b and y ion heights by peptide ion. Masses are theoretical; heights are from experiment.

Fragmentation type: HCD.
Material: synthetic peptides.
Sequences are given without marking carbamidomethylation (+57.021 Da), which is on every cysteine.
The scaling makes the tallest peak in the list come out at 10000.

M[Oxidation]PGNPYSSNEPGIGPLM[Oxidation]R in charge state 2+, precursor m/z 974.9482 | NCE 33
(175.119,4668) y1+
(245.095,3235) b2+
(302.117,1318) b3+
(322.154,749) y2+
(416.160,6587) b4+
(513.213,533) b5+
(532.291,969) y4+
(550.282,274) y10++
(589.313,5327) y5+
(676.276,610) b6+
(702.397,442) y6+
(759.418,624) y7+
(763.308,285) b7+
(767.372,1959) y14++
(856.471,10000) y8+
(901.431,526) y17++
(985.514,1267) y9+
(1093.426,439) b10+
(1099.556,1405) y10+
(1186.589,3127) y11+
(1273.620,4094) y12+
(1436.684,1375) y13+
(1533.737,6265) y14+
(1647.780,800) y15+
(1704.801,521) y16+

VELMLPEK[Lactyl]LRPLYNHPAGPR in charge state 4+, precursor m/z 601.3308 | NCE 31
(175.119,1118) y1+
(229.118,8110) b2+
(249.145,726) y5++
(272.172,2034) y2+
(317.675,154) y6++
(329.193,173) y3+
(342.202,2759) b3+
(374.696,76) y7++
(400.230,428) y4+
(473.243,307) b4+
(497.283,3062) y5+
(512.770,25) y9++
(573.981,157) y14+++
(586.327,548) b5+
(606.332,9941) y15+++
(634.342,201) y6+
(639.347,665) y11++
(641.365,16) b10++
(644.027,2222) y16+++
(687.707,99) y17+++
(695.889,525) y12++
(725.402,93) y18+++
(746.434,39) b12++
(748.385,97) y7+
(795.947,1252) y13++
(827.965,66) b13++
(860.468,1113) y14++
(908.995,10000) y15++
(911.448,192) y8+
(965.536,1761) y16++
(1031.057,383) y17++
(1121.585,228) y10+

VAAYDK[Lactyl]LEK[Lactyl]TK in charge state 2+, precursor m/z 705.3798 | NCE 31
(147.113,5786) y1+
(171.113,10000) b2+
(242.150,4275) b3+
(248.160,706) y2+
(448.277,3320) y3+
(520.240,215) b5+
(577.319,4377) y4+
(584.808,1569) y8++
(620.327,56) y9++
(690.403,1273) y5+
(720.356,334) b6+
(890.519,1761) y6+
(1005.546,3923) y7+
(1239.647,2303) y9+
(1310.684,1294) y10+

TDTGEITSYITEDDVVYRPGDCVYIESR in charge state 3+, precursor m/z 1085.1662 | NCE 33
(175.119,2343) y1+
(217.082,3013) b2+
(262.151,3462) y2+
(318.130,907) b3+
(375.151,848) b4+
(504.194,5122) b5+
(617.278,1350) b6+
(667.341,538) y5+
(676.325,699) y11++
(718.325,707) b7+
(757.856,608) y12++
(807.391,560) y13++
(856.925,4209) y14++
(914.438,5620) y15++
(926.440,5210) y7+
(971.952,1327) y16++
(1036.473,1172) y17++
(1086.997,5552) y18++
(1143.539,6582) y19++
(1195.541,2472) y10+
(1225.071,3914) y20++
(1268.587,5659) y21++
(1311.595,535) b12+
(1319.110,10000) y22++
(1375.653,3860) y23++
(1468.685,1262) y25++
(1496.674,870) b26++

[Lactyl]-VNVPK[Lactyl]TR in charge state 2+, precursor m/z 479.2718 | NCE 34
(172.097,2771) b1+
(175.119,1982) y1+
(276.167,327) y2+
(286.140,2825) b2+
(287.171,1191) y4++
(476.283,637) y3+
(573.336,10000) y4+
(672.404,609) y5+
(786.447,1246) y6+